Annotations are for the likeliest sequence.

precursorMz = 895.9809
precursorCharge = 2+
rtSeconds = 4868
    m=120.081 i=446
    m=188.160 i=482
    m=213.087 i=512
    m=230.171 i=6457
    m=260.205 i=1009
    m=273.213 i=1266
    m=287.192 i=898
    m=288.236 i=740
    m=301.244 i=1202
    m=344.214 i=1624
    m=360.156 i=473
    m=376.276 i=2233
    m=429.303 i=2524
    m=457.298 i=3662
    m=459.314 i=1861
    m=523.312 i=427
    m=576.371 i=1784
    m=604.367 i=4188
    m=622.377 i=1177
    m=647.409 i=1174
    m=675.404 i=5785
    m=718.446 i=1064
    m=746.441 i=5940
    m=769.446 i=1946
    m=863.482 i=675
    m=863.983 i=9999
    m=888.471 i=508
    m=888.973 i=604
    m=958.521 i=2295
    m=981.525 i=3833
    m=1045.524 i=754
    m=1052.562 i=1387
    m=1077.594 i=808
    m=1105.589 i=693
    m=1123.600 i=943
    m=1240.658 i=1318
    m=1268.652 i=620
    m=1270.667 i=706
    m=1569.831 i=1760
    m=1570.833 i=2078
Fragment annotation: 376.28: y1; 523.31: y2; 1045.52: y6; 287.19: b1; 344.21: b2; 457.30: b3; 604.37: b4; 675.40: b5; 746.44: b6; 958.52: b8; 1105.59: b9; 1268.65: b10; 459.31: y2-CH4SO; 622.38: y3-CH4SO; 769.45: y4-CH4SO; 981.53: y6-CH4SO; 1052.56: y7-CH4SO; 1123.60: y8-CH4SO; 1270.67: y9-CH4SO; 429.30: a3; 576.37: a4; 647.41: a5; 718.45: a6; 1077.59: a9; 1240.66: a10; 863.98: prec-CH4SO(2+); 213.09: PD internal; 360.16: PDF internal; 120.08: Imm-F; 230.17: cleaved tag
Possible identities:
1) (+229.16)-GGLFAAPDFYM(+15.99)K(+229.16), 99%
Formula: C79[13C]8H129N15[15N]2O21S | Calculated mass: 1789.9479 Da | Precursor mass error: -0.3 ppm | Source protein: D-fructose 1,6-bisphosphatase class 2/sedoheptulose 1,7-bisphosphatase (Synpcc7942_0505, Q31QY2) | Position in protein: 122-133 | Taxon: Synechococcus elongatus | Neutral mass: 1789.947 Da | Order not fixed by the main ion series: P7-D8

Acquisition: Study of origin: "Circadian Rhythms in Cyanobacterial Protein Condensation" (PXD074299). The sample comes from Synechococcus elongatus PCC 7942 = FACHB-805. Conditions of this sample: strain: PCC 7942; time: dusk; extract: insoluble pellet fraction. Digestion protease: trypsin. Mass spectrometer Orbitrap Fusion Lumos, fragmentation HCD.